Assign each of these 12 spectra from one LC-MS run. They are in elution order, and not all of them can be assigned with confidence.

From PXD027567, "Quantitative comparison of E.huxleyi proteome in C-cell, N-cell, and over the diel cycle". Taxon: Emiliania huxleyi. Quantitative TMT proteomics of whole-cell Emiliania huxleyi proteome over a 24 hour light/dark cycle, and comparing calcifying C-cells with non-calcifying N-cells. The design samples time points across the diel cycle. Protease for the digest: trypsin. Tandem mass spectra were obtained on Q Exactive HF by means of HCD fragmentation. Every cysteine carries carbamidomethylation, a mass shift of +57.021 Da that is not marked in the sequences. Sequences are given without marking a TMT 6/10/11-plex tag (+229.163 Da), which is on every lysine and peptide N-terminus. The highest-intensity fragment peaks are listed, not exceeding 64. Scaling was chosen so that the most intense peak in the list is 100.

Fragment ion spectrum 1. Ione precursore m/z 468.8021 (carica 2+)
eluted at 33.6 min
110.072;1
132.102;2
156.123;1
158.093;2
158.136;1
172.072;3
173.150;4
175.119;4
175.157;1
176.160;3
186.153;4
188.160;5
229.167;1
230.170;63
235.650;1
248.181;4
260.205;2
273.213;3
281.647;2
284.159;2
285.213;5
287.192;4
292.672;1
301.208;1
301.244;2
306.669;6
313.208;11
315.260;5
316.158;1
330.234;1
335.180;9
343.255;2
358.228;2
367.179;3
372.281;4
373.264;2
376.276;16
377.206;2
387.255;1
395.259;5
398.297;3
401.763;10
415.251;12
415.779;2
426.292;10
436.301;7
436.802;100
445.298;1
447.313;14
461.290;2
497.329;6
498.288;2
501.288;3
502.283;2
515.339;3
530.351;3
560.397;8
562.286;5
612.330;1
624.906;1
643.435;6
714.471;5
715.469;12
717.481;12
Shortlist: unassigned
Observed mass: 935.590 Da

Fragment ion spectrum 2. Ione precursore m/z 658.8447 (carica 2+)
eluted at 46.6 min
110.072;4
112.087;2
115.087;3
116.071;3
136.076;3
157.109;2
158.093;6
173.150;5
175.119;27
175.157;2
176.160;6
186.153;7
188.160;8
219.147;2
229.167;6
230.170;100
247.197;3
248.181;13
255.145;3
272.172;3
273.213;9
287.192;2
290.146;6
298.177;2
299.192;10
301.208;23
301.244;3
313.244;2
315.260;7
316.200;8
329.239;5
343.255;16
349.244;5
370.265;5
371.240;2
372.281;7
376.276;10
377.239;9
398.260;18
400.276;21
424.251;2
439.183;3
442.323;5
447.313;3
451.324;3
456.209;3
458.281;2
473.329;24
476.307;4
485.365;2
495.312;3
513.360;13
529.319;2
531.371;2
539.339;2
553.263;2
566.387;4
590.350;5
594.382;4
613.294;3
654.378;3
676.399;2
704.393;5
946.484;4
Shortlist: {"FVNNPPEDR": "85%"}
Formula: C55[13C]4H90N15[15N]O18
Share of listed intensity explained: 37%
Backbone bonds with an ion: 6 of 8
Source protein: DNA primase large subunit C-terminal domain-containing protein (EMIHUDRAFT_52656, R1BIG4)
Location: 99-107
Observed mass: 1315.675 Da
Order taken from the database: P5-E7
Ion assignments: 175.119 (y1), 290.146 (y2), 613.294 (y5), 377.239 (b1), 476.307 (b2), 590.350 (b3), 704.393 (b4), 157.109 (y1-H2O), 158.093 (y1-NH3), 349.244 (a1), 676.399 (a4), 112.087 (R-NH3 immonium), 230.170 (intact tag)

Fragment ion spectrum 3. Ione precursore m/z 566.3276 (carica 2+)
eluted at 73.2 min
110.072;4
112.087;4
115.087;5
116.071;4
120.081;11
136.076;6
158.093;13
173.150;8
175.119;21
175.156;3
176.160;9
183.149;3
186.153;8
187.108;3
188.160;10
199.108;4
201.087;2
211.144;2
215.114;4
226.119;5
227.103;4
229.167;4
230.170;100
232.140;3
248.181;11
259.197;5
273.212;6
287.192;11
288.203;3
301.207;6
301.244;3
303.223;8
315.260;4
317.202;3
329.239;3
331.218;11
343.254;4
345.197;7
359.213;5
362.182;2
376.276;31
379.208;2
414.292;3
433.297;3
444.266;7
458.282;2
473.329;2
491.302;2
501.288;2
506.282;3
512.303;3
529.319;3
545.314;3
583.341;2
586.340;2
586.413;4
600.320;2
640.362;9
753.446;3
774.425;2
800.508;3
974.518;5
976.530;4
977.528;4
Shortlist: {"GPQAGLFGR": "95%"}
Formula: C48[13C]4H83N14[15N]O13
Share of listed intensity explained: 44%
Backbone bonds with an ion: 7 of 8
Observed mass: 1130.641 Da
Order taken from the database: P2-Q3
Ion assignments: 175.119 (y1), 232.140 (y2), 379.208 (y3), 287.192 (b1), 512.303 (b3), 583.341 (b4), 640.362 (b5), 753.446 (b6), 158.093 (y1-NH3), 215.114 (y2-NH3), 362.182 (y3-NH3), 259.197 (a1), 112.087 (R-NH3 immonium), 120.081 (F immonium), 230.170 (intact tag)

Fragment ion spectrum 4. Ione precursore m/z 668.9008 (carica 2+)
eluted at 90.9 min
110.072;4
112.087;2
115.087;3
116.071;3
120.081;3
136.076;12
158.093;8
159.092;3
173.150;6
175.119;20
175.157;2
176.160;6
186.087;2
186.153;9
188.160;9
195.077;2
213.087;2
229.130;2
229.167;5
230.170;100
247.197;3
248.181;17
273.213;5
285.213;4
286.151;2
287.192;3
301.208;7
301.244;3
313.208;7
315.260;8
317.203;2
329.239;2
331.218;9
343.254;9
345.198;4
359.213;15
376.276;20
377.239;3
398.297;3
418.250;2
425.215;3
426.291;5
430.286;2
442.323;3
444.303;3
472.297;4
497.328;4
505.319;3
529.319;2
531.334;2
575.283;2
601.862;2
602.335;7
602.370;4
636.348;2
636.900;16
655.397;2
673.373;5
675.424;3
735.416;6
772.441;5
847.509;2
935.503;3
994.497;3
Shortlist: {"M[Oxidation]LATGLEK": "60%", "LHSPLATGGVR": "5%", "AM[Oxidation]TLLGEK": "5%"}
Observed mass: 1335.787 Da
Ion assignments for the leading candidate: 376.276 (y1), 505.319 (y2), 675.424 (y4), 847.509 (y6), 426.291 (b2-CH4SO), 497.328 (b3-CH4SO), 655.397 (b5-CH4SO), 636.900 (prec-CH4SO(2+)), 230.170 (intact tag)

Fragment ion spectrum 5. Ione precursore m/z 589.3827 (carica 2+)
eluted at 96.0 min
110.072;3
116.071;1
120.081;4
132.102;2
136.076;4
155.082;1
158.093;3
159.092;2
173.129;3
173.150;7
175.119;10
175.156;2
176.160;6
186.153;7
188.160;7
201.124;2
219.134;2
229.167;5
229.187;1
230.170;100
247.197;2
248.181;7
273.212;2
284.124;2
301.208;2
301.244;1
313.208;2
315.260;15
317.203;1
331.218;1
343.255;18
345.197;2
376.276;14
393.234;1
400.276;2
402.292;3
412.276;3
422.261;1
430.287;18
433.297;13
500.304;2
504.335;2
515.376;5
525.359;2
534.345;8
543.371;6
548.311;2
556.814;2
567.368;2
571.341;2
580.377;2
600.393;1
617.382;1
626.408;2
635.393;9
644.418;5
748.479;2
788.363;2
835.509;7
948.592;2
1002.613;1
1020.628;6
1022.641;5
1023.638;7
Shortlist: {"LSLTTGK": "90%"}
Formula: C47[13C]8H98N10[15N]2O15
Share of listed intensity explained: 64%
Backbone bonds with an ion: 6 of 6
Observed mass: 1176.751 Da
Order taken from the database: none
Ion assignments: 376.276 (y1), 433.297 (y2), 534.345 (y3), 635.393 (y4), 748.479 (y5), 835.509 (y6), 343.255 (b1), 430.287 (b2), 543.371 (b3), 644.418 (b4), 617.382 (y4-H2O), 412.276 (b2-H2O), 525.359 (b3-H2O), 626.408 (b4-H2O), 315.260 (a1), 402.292 (a2), 515.376 (a3), 580.377 (prec-H2O(2+)), 230.170 (intact tag)

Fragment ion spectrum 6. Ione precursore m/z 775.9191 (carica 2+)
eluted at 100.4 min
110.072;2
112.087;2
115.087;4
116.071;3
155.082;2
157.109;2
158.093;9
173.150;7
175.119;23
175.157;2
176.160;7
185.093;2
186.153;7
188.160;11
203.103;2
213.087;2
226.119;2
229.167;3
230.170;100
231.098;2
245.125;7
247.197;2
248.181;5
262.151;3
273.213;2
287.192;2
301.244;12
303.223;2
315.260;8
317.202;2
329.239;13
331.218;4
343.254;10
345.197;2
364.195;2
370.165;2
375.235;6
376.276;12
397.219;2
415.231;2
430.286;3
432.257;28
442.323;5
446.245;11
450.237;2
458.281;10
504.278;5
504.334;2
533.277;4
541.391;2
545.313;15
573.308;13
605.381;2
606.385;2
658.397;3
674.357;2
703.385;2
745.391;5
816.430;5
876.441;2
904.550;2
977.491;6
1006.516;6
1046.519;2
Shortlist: {"VTDLSGTTDGLSR": "95%"}
Formula: C61[13C]4H112N17[15N]O25
Share of listed intensity explained: 54%
Backbone bonds with an ion: 8 of 12
Observed mass: 1549.824 Da
Order taken from the database: S5-D9
Ion assignments: 175.119 (y1), 262.151 (y2), 375.235 (y3), 432.257 (y4), 1006.516 (y10), 329.239 (b1), 430.286 (b2), 545.313 (b3), 658.397 (b4), 157.109 (y1-H2O), 158.093 (y1-NH3), 245.125 (y2-NH3), 415.231 (y4-NH3), 301.244 (a1), 112.087 (R-NH3 immonium), 230.170 (intact tag)

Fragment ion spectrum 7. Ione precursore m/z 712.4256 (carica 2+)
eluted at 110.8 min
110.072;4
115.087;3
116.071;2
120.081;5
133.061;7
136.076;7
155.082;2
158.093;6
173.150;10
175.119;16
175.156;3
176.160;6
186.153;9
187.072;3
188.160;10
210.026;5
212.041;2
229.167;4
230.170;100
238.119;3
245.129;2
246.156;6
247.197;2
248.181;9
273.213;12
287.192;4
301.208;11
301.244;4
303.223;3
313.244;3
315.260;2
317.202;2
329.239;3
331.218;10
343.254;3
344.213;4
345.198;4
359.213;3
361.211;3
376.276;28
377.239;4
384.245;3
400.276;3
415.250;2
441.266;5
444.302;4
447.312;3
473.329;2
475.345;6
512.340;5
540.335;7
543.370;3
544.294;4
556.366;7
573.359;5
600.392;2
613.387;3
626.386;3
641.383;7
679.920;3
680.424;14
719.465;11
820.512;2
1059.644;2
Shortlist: {"AM[Oxidation]GVTPFVK": "65%"}
Observed mass: 1422.837 Da
Ion assignments: 376.276 (y1), 475.345 (y2), 719.465 (y4), 820.512 (y5), 301.208 (b1), 1059.644 (y8-CH4SO), 384.245 (b2-CH4SO), 441.266 (b3-CH4SO), 540.335 (b4-CH4SO), 641.383 (b5-CH4SO), 273.213 (a1), 680.424 (prec-CH4SO(2+)), 120.081 (F immonium), 230.170 (intact tag)

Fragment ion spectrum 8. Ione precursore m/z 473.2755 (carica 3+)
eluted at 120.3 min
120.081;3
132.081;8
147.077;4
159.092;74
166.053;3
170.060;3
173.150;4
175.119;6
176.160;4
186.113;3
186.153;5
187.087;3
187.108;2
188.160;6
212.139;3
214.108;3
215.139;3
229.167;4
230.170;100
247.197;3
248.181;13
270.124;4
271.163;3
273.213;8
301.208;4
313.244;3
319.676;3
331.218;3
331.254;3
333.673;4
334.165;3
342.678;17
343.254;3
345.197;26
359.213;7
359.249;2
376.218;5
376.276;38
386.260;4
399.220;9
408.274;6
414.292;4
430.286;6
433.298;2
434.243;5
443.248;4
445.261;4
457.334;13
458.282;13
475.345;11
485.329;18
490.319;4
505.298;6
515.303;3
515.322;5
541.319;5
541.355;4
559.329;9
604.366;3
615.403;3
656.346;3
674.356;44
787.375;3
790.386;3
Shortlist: no reliable match
Observed mass: 1416.805 Da

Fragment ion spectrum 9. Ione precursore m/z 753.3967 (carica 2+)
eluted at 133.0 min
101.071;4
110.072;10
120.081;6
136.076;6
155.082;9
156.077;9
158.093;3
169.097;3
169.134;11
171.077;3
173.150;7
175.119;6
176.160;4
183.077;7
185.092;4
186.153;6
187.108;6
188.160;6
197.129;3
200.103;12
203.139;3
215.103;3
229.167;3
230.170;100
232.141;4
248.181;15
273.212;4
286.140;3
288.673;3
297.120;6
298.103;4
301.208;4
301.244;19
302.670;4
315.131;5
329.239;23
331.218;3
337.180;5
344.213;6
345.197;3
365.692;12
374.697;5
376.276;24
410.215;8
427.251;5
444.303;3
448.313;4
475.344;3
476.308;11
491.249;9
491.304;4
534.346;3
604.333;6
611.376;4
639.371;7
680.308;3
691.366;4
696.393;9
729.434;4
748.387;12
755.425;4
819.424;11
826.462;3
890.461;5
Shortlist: none found
Observed mass: 1504.779 Da

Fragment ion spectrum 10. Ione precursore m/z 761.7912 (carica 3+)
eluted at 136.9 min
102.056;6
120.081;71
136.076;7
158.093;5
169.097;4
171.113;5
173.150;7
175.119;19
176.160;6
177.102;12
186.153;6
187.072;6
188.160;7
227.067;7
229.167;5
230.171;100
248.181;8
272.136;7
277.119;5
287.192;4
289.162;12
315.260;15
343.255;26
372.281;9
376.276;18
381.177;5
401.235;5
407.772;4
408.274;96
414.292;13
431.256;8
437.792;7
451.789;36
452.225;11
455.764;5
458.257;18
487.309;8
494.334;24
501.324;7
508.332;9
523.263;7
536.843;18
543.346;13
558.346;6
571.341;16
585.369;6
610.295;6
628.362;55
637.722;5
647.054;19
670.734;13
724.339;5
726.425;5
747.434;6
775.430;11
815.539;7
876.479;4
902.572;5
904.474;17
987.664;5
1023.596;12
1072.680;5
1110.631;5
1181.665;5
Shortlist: {"IKDSIGPPADKEAIAA": "60%"}
Observed mass: 2282.352 Da
Ion assignments: 343.255 (b1), 815.539 (b3), 408.274 (b3(2+)), 902.572 (b4), 451.789 (b4(2+)), 508.332 (b5(2+)), 1072.680 (b6), 536.843 (b6(2+)), 585.369 (b7(2+)), 315.260 (a1), 381.177 (internal-PPAD), 558.346 (internal-KEA), 102.056 (E immonium), 230.171 (intact tag)
Another precursor seems to contribute: GGGGLGFELGEDQDNSAYNR [z=3] - 175.119 (y1), 289.162 (y2), 401.235 (b3), 452.225 (y3), 458.257 (b4), 523.263 (y4), 571.341 (b5), 610.295 (y5), 628.362 (b6), 724.339 (y6), 775.430 (b7), 904.474 (b8)

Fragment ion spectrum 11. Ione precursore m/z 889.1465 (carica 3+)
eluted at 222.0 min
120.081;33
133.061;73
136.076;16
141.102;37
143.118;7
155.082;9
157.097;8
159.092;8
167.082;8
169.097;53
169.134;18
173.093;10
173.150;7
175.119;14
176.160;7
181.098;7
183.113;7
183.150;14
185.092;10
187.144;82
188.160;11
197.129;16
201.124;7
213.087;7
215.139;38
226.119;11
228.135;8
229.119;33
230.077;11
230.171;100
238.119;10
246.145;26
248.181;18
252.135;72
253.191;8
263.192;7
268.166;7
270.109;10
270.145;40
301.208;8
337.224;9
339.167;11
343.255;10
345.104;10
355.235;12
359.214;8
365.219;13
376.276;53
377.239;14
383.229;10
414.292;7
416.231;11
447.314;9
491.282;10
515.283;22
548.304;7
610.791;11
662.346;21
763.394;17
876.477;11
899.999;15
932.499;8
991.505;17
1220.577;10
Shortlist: unassigned
Observed mass: 2664.418 Da

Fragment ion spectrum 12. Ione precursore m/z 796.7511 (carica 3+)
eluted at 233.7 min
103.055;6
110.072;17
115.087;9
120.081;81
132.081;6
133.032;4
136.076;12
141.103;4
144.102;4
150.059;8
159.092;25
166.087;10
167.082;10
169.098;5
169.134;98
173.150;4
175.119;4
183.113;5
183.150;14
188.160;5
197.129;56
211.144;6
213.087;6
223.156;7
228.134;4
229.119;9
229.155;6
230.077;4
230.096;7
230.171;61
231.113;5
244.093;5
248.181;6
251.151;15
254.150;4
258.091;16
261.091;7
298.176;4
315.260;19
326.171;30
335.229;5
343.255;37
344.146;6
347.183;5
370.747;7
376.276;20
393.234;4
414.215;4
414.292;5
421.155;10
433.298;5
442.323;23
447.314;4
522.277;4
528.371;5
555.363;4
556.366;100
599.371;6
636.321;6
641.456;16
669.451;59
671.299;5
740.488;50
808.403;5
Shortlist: {"IVNLAPVEFPCYIHLNEM": "75%"}
Observed mass: 2387.231 Da
Ion assignments: 150.059 (y1), 343.255 (b1), 442.323 (b2), 556.366 (b3), 669.451 (b4), 740.488 (b5), 261.091 (y2-H2O), 315.260 (a1), 528.371 (a3), 641.456 (a4), 141.103 (internal-AP-CO), 169.098 (internal-AP), 169.134 (internal-PV-CO), 197.129 (internal-PV), 223.156 (internal-IH-CO), 228.134 (internal-NL), 229.119 (internal-VE), 230.096 (internal-PC-CO), 244.093 (internal-NE), 251.151 (internal-IH), 258.091 (internal-PC), 326.171 (internal-PVE), 414.215 (internal-YIH), 421.155 (internal-PCY), 671.299 (internal-PCYIH), 110.072 (H immonium), 120.081 (F immonium), 136.076 (Y immonium), 230.171 (intact tag)